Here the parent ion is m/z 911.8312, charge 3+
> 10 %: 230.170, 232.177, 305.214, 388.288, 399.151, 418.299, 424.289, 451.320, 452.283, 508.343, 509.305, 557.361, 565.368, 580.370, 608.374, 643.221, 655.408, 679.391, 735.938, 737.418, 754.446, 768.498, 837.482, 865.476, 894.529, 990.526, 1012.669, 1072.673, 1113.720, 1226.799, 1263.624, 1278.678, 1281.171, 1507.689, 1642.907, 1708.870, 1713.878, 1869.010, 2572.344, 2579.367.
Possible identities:
1. (+304.21)-FGVEQPEGDEDLTK(+304.21)EK(+304.21) (0.99)
Modifications: a TMTpro tag on the N-terminus, a TMTpro tag on K14 and a TMTpro tag on K16
Chemical formula: C102[13C]21H196N22[15N]6O40
Error: +1.0 ppm
Matched intensity: 64%
Bond coverage: 11 of 15
Stretches of unproven order: P6-E7, G8-D9, E10-D11, K14-E15
Peak annotations: 865.476 b5, 737.418 b4, 451.320 y1, 608.374 b3, 452.283 b1, 305.214 cleaved tag, 1869.010 y11, 509.305 b2, 424.289 a1, 1226.799 y5, 837.482 a5, 1507.689 b11, 1113.720 y4, 735.938 y7^2, 1263.624 b9, 1012.669 y3, 1642.907 y9, 643.221 int. PEGDED, 557.361 y4^2, 990.526 y12-17^2, 399.151 int. PEGD

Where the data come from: Material from Mus musculus was analysed. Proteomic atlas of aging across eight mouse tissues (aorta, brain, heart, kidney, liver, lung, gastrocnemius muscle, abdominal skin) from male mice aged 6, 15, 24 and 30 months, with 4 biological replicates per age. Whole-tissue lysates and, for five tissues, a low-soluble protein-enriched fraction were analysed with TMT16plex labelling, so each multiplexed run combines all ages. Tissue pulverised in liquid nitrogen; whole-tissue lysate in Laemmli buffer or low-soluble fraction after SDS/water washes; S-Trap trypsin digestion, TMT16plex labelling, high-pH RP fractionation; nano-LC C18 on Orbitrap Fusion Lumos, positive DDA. Sample details: strain: C57BL/6J; genotype: wild type; mixed in run: ages 6, 15, 24 and 30 months. The peptides come from proteins digested with trypsin. The mass spectrometer used for acquisition was Orbitrap Fusion Lumos.